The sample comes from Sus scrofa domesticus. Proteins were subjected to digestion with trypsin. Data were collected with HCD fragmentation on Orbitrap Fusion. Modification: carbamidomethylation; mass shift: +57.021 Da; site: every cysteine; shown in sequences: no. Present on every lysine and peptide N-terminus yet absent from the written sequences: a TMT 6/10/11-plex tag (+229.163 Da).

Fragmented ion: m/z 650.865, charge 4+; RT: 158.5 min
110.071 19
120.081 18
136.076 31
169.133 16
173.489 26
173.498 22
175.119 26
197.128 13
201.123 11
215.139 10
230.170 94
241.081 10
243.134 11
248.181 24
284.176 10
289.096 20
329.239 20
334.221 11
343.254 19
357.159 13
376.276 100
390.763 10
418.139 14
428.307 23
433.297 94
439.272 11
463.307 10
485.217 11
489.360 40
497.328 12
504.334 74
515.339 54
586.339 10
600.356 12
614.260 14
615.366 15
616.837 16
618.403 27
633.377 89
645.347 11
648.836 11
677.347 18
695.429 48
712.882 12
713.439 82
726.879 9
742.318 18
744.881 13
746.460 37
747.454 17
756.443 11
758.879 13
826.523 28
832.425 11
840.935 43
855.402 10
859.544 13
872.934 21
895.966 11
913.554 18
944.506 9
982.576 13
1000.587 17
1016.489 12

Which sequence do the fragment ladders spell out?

A precursor at m/z 650.865 with charge 4+ means a neutral mass of 2599.431 Da.

The y series is read from the C-terminus and starts from water plus a proton (19.018):
y1 376.276: +357.258 = K(+229.16)
y2 433.297: +57.021 = G
y3 504.334: +71.037 = A
y4 633.377: +129.043 = E
y5 746.460: +113.083 = L/I
y6 859.544: +113.084 = L/I
Final y -> MH+: 1740.89 = residues left unassigned

b series (read from the N-terminus; start 1.007, a proton):
b1 329.239: +328.232 = V with the terminal +229.16
b2 428.307: +99.068 = V
b3 515.339: +87.032 = S
b5 713.439: +198.100 = a gap that may be P + T (this step gives no order)
b6 826.523: +113.084 = L/I
b7 913.554: +87.031 = S
b8 1000.587: +87.033 = S

The complement of y 859.544 lies 741.31 from b 1000.587: residues left unassigned

These steps get as far as VVS[198.100 Da]LSS[741.31 Da]LLEAGK, leaving the gaps open. Mass does not tell L from I, so L stands for either.

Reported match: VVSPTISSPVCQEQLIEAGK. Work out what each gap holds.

- PT: calculated 198.100, observed 198.100
- PVC(+57.02)QEQ: calculated 741.312, observed 741.31
Calculated mass 2599.430 Da; observed 2599.431 Da.

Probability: 99%
Marked peaks:
169.13 → PV-CO internal
197.13 → PV internal
201.12 → IS internal
215.14 → TI internal
230.17 → whole tag
243.13 → IE internal
289.10 → CQ internal
329.24 → b1
357.16 → PVC internal
376.28 → y1
418.14 → CQE internal
428.31 → b2
433.30 → y2
485.22 → PVCQ internal
497.33 → b3-H2O
504.33 → y3
515.34 → b3
614.26 → PVCQE internal
615.37 → y4-H2O
633.38 → y4
695.43 → b5-H2O
713.44 → b5
742.32 → PVCQEQ internal
746.46 → y5
826.52 → b6
859.54 → y6
913.55 → b7
944.51 → y15++
982.58 → b8-H2O
1000.59 → b8